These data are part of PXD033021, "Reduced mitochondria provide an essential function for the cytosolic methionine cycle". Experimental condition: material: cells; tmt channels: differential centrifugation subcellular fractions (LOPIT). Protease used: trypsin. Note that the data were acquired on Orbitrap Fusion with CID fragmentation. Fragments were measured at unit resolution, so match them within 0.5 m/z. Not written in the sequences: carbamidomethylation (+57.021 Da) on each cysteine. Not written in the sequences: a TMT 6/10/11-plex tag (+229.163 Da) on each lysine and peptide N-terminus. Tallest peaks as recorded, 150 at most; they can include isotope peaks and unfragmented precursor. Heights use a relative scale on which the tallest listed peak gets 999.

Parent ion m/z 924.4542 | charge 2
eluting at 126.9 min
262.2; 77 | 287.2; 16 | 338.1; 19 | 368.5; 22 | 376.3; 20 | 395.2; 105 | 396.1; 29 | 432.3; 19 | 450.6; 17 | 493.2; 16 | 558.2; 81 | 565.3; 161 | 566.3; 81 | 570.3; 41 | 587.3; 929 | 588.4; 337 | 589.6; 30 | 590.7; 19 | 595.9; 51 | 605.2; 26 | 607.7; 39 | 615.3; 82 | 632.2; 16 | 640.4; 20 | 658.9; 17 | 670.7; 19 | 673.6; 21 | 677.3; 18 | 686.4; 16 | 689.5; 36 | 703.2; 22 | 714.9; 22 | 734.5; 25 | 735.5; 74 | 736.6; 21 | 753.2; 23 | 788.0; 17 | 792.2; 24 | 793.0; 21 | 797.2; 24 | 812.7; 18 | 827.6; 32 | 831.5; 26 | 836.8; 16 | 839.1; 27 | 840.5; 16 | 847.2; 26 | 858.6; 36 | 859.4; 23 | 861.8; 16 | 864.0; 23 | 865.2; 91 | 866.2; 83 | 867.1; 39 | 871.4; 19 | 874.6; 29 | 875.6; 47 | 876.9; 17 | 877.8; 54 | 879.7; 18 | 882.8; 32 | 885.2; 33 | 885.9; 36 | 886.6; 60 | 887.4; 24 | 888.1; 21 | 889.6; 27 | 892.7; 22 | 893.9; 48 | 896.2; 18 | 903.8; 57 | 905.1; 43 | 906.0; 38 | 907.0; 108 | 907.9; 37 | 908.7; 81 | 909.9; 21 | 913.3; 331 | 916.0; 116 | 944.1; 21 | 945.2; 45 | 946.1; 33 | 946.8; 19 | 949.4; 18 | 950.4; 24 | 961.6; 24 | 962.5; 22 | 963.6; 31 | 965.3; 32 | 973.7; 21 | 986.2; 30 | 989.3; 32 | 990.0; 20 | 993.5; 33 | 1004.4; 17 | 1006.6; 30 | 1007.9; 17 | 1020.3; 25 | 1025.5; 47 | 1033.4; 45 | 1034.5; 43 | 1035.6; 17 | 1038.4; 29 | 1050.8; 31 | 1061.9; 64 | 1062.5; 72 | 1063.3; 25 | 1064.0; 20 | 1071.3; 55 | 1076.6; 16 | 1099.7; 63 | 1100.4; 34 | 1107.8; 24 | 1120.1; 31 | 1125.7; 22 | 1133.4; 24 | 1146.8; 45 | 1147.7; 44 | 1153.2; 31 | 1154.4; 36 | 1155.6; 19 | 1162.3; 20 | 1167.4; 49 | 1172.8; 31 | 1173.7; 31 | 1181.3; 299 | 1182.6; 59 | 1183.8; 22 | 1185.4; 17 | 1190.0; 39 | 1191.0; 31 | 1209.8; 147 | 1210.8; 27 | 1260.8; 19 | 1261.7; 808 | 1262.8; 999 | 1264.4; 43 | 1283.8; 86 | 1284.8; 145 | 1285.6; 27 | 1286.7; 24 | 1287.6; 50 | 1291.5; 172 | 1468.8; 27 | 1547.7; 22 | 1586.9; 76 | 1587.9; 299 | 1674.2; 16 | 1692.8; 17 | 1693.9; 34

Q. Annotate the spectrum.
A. 262.2 -> y2; 565.3 -> b3; 587.3 -> y5; 588.4 -> y5 isotope; 858.6 -> a6; 1033.4 -> b7; 1125.7 -> y9; 1261.7 -> b9; 1283.8 -> y11; 1586.9 -> b12

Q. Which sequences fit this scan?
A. GYDTGYFIDPLDSR
Reliability: secure
Runners-up: none close

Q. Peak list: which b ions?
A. b3, b7, b9 and b12.

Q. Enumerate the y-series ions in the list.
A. y2, y5, y9 and y11.